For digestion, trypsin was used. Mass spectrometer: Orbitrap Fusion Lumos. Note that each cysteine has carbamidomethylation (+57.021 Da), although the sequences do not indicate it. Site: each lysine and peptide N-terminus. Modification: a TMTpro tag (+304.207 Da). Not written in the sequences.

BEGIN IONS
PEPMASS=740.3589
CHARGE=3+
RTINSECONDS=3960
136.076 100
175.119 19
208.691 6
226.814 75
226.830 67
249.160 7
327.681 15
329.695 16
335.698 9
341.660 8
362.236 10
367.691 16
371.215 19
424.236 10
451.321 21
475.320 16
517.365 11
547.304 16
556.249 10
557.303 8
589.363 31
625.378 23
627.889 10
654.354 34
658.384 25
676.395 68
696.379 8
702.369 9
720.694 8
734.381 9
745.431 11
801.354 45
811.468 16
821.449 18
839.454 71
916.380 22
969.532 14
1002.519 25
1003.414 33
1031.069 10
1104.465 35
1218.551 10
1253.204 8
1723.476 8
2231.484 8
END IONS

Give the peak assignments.
175.119	y1
556.249	y4
801.354	y7
916.380	y8
1003.414	y9
1104.465	y10
362.236	b1
475.320	b2
589.363	b3
676.395	b4
839.454	b5
1002.519	b6
658.384	b4-H2O
821.449	b5-H2O
136.076	imm Y

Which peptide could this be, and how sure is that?
GINSYYLTSDGSTMSYR - 0.99